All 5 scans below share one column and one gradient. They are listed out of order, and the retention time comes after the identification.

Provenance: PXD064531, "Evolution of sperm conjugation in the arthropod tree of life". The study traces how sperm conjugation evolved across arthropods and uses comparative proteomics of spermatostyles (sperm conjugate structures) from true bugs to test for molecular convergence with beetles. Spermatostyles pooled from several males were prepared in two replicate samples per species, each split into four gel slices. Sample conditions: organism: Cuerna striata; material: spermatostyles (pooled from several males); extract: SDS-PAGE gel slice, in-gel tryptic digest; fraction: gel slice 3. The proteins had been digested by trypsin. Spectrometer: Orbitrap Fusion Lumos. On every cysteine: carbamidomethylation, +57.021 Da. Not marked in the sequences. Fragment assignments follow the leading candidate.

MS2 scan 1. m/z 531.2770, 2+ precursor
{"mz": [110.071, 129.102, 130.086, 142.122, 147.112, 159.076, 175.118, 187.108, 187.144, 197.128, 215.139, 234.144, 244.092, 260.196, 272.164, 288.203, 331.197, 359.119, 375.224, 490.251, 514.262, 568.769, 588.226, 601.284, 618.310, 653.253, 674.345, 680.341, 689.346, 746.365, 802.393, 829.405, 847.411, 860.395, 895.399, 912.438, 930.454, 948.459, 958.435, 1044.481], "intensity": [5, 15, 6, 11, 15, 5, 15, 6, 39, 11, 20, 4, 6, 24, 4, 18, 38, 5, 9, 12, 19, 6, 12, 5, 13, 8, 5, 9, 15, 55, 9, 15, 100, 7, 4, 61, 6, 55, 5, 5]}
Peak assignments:
- y1-18, 129.102
- y1-17, 130.086
- y1, 147.112
- int(TG), 159.076
- a2, 187.144
- b2-18, 197.128
- b2, 215.139
- int(QD), 244.092
- y2, 260.196
- int(QDD), 359.119
- y3, 375.224
- y4, 490.251
- y5-17, 601.284
- y5, 618.310
- y6, 689.346
- y7, 746.365
- y8-18, 829.405
- y8, 847.411
- y9-18, 930.454
- y9, 948.459
Candidates:
  ITTGAQDDLK, 99%
Eluted at 37.5 min

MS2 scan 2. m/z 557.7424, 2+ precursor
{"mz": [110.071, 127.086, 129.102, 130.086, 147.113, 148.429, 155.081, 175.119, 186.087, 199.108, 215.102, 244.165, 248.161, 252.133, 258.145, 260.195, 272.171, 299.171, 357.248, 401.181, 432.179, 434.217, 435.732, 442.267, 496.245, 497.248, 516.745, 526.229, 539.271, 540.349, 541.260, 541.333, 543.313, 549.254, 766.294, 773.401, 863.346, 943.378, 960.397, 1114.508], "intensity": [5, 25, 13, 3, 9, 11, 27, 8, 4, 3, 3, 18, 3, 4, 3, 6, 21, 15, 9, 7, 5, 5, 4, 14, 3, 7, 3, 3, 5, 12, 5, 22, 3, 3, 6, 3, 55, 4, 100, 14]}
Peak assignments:
- a2, 127.086
- b2, 155.081
- y1, 175.119
- b3, 252.133
- y7^2+, 432.179
- y3, 434.217
- y6, 766.294
- y7, 863.346
- y8-17, 943.378
- y8, 960.397
Candidates:
  GPPPGCDQMR, 99%
Eluted at 31.5 min

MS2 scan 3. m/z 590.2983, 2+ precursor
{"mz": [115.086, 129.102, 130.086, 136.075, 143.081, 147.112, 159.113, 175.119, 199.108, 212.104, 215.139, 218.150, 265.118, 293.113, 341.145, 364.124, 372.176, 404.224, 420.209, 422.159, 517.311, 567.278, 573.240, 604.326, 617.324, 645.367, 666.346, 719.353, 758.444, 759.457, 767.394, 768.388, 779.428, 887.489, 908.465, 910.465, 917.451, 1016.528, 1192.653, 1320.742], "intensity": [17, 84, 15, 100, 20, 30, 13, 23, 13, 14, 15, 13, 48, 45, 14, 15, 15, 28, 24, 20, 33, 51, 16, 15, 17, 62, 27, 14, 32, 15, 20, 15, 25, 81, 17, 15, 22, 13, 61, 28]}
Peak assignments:
- a2, 115.086
- y1-18, 129.102
- y1-17, 130.086
- b2, 143.081
- y1, 147.112
- y4, 420.209
- y5, 567.278
- y6, 666.346
- y7, 779.428
- y8, 908.465
Candidates:
  AAEELVFGSEK, 99%
Likely also present: YEELQITAGR/2 at m/z 590.30, with y1 175.119, b2 293.113, y4 404.224, y5 517.311, y6 645.367, y8 887.489, y9 1016.528
Eluted at 62.9 min

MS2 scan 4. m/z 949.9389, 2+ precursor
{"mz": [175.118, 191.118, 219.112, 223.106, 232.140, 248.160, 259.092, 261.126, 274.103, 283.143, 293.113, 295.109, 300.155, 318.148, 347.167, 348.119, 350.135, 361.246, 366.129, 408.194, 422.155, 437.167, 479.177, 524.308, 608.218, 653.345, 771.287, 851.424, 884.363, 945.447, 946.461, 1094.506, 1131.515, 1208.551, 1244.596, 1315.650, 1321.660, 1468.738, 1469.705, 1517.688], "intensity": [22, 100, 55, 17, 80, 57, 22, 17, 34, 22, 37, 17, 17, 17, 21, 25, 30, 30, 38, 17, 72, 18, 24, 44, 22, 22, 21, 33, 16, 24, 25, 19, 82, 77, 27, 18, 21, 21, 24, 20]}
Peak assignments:
- a2, 191.118
- b2, 219.112
- y2, 248.160
- int(SDA), 274.103
- int(DAL), 300.155
- int(YSD-18), 348.119
- int(GEY), 350.135
- y3, 361.246
- int(YSD), 366.129
- int(EYE), 422.155
- int(YSDA), 437.167
- int(GEYE), 479.177
- y4, 524.308
- y5, 653.345
- y7, 945.447
- y9, 1131.515
- y10, 1244.596
- y11, 1315.650
- y13, 1517.688
Candidates:
  AFYSDALGEYEEYITK, 99%
Eluted at 102.3 min

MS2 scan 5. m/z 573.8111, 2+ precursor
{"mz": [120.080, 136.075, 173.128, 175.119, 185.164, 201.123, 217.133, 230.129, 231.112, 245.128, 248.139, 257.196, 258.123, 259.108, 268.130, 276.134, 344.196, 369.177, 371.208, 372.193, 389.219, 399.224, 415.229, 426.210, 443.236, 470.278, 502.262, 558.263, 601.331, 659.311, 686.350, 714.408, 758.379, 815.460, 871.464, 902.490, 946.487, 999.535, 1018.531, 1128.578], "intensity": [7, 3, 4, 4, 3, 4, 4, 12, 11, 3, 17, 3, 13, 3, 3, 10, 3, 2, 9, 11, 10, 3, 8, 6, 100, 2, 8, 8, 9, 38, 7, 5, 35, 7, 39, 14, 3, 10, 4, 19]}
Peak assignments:
- Imm-F, 120.080
- a2, 217.133
- b2, 245.128
- y8-18^2+, 399.224
- y4, 415.229
- y9-17^2+, 443.236
- y5, 502.262
- y6, 601.331
- y7, 714.408
- y8, 815.460
- y9, 902.490
- y10, 999.535
Candidates:
  FPSTIVSPNGK, 99%
Likely also present: QFLVTDPNGR/2 at m/z 573.80, with y1 175.119, b2 276.134, b3 389.219, y5 558.263, y6 659.311, y7 758.379, y8 871.464, y9 1018.531
Eluted at 59.9 min